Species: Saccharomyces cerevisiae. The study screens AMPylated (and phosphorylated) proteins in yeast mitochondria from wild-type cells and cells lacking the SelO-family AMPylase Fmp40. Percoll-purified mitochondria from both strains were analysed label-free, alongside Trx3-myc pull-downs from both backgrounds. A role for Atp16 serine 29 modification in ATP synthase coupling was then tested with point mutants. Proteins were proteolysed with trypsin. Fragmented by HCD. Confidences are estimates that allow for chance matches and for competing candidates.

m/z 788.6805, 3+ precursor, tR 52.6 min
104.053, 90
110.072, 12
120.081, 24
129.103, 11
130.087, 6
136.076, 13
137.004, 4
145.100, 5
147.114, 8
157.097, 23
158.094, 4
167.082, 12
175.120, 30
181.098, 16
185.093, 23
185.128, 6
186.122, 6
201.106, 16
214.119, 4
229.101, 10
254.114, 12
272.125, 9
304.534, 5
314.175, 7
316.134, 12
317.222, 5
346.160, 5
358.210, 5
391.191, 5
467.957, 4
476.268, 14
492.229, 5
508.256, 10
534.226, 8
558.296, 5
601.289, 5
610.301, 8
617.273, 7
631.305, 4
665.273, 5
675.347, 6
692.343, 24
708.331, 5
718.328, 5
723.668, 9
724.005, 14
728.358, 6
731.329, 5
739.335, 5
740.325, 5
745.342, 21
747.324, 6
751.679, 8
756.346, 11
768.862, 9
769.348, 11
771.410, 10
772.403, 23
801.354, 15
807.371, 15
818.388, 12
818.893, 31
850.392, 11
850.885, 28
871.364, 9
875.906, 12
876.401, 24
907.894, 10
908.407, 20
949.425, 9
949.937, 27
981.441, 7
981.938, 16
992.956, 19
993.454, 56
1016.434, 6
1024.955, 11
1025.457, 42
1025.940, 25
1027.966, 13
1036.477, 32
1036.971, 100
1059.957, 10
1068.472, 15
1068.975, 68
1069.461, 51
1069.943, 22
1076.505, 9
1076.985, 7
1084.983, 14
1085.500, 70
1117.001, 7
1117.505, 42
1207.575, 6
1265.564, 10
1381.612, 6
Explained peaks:
175.120  y_1
181.098  y_3++
508.256  y_4
756.346  y_6
871.364  y_7
850.392  y_14++
907.894  y_15++
981.441  y_16++
1024.955  y_17++
1068.472  y_18++
1117.001  y_19++
229.101  b_2
316.134  b_3
665.273  b_6
1265.564  b_11
747.324  b_13++
158.094  y_1-NH3
692.343  y_6-CH4SO
807.371  y_7-CH4SO
818.388  y_14-CH4SO++
875.906  y_15-CH4SO++
992.956  y_17-CH4SO++
1016.434  y_17-NH3++
1036.477  y_18-CH4SO++
1059.957  y_18-NH3++
201.106  a_2
254.114  internal PSS-H2O
272.125  internal PSS
534.226  internal PSSFD
104.053  M immonium
120.081  F immonium
876.401  y_15-CH4SO++ iso1
981.938  y_16++ iso1
First choice: MPSSFDVTERDLDDM[+15.9949]TFGER, 99%
Precursor mass error: +6.4 ppm
Share of listed intensity explained: 33%
Protein match: Respiratory supercomplex factor 1, mitochondrial (RCF1, Q03713)
Protein positions: 4-23
Organism: Saccharomyces cerevisiae